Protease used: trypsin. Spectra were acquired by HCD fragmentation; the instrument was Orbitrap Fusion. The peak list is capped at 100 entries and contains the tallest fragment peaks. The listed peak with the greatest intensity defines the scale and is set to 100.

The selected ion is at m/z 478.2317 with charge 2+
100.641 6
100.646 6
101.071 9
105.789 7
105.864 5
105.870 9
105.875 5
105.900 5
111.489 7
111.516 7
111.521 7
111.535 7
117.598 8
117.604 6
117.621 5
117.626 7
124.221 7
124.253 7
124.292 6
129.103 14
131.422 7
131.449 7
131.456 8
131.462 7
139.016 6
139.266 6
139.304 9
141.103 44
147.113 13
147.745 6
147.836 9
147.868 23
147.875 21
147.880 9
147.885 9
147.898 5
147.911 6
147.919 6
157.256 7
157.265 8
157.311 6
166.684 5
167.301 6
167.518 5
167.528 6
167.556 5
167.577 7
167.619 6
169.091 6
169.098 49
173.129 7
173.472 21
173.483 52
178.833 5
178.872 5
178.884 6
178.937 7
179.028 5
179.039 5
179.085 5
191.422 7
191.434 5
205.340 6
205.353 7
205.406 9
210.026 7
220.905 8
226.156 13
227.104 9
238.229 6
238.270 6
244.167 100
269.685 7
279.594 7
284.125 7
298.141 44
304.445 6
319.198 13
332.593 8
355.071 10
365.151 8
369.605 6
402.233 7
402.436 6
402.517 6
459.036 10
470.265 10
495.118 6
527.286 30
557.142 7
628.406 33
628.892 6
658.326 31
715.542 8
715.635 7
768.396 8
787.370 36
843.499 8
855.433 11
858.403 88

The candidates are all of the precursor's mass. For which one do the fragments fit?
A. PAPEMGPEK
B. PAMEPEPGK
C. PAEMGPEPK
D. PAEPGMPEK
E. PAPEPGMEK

Select C (PAEMGPEPK).

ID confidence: confident
Peak identities: y1-H2O (129.103); a2 (141.103); y1 (147.113); b2 (169.098); y2-H2O (226.156); y2 (244.167); GPE internal (284.125); b3 (298.141); y4 (470.265); y5 (527.286); y6 (658.326); y7 (787.370); y8 (858.403)